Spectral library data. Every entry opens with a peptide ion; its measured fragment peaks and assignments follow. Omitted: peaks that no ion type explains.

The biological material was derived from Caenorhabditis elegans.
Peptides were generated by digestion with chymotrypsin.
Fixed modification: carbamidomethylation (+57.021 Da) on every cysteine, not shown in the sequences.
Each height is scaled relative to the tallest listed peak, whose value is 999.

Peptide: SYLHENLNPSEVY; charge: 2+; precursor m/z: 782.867
<peaks>
136.075 ... 80 <Y immonium>
157.097 ... 62 <int PS-CO>
167.081 ... 250 <int PS-H2O>
182.081 ... 265 <y1>
185.092 ... 99 <int PS>
217.081 ... 53 <int SE>
223.108 ... 104 <a2>
228.134 ... 49 <int NL>
251.103 ... 50 <b2>
251.150 ... 61 <int LH>
263.139 ... 71 <y2-H2O>
267.109 ... 79 <int HE>
281.149 ... 185 <y2>
296.124 ... 298 <int PSE-H2O>
314.134 ... 271 <int PSE>
316.151 ... 45 <int SEV>
380.193 ... 45 <int LHE>
381.151 ... 53 <int HEN>
413.203 ... 103 <int PSEV>
429.209 ... 33 <b7²⁺>
473.251 ... 65 <a4>
486.233 ... 78 <b8²⁺>
494.237 ... 119 <int LHEN>
501.246 ... 170 <b4>
534.760 ... 44 <b9²⁺>
594.277 ... 40 <y5>
602.295 ... 46 <a5>
630.289 ... 319 <b5>
726.317 ... 53 <b6-H2O>
744.331 ... 300 <b6>
829.420 ... 134 <a7>
839.404 ... 45 <b7-H2O>
857.415 ... 550 <b7>
943.466 ... 160 <a8>
953.447 ... 74 <b8-H2O>
954.434 ... 234 <b8-NH3>
971.458 ... 999 <b8>
1137.535 ... 140 <b10-H2O>
1266.569 ... 76 <b11-H2O>
1284.587 ... 130 <b11>
</peaks>
Assignment confidence: almost certain

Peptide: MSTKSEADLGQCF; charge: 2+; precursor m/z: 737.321
<peaks>
133.043 ... 365 <C(cam) immonium>
166.086 ... 190 <y1>
191.085 ... 100 <a2>
219.080 ... 110 <b2>
292.130 ... 179 <a3>
302.117 ... 99 <b3-H2O>
308.107 ... 334 <y2-H2O>
326.117 ... 999 <y2>
346.118 ... 98 <int GQC>
403.147 ... 117 <int SEAD>
494.172 ... 75 <y4-NH3>
535.255 ... 103 <b5>
646.290 ... 101 <b6-H2O>
735.338 ... 80 <b7>
832.349 ... 75 <b8-H2O>
850.363 ... 534 <b8>
963.444 ... 156 <b9>
1020.469 ... 153 <b10>
1148.529 ... 177 <b11>
</peaks>
Assignment confidence: almost certain

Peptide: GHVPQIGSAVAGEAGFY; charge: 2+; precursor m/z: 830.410
<peaks>
177.102 ... 537 <int GF-CO>
182.081 ... 611 <y1>
187.072 ... 260 <int GE>
195.088 ... 983 <b2>
197.129 ... 148 <int VP>
201.087 ... 166 <int EA>
205.097 ... 302 <int GF>
226.119 ... 545 <int PQ>
240.135 ... 180 <int IGS-H2O>
258.109 ... 531 <int AGE>
258.145 ... 234 <int IGS>
266.162 ... 146 <a3>
276.135 ... 258 <int AGF>
294.157 ... 999 <b3>
315.167 ... 186 <int GSAV>
329.150 ... 762 <y2>
339.204 ... 381 <int PQI>
386.170 ... 155 <y3>
396.226 ... 183 <int PQIG>
424.225 ... 179 <b9²⁺>
509.278 ... 164 <b11²⁺>
519.269 ... 195 <b5>
554.296 ... 282 <int PQIGSA>
602.313 ... 116 <b13²⁺>
604.357 ... 119 <a6>
632.354 ... 385 <b6>
819.449 ... 118 <a9>
847.445 ... 725 <b9>
946.511 ... 573 <b10>
1017.549 ... 329 <b11>
1074.572 ... 366 <b12>
1203.613 ... 136 <b13>
1274.647 ... 168 <b14>
1331.676 ... 282 <b15>
</peaks>
Assignment confidence: almost certain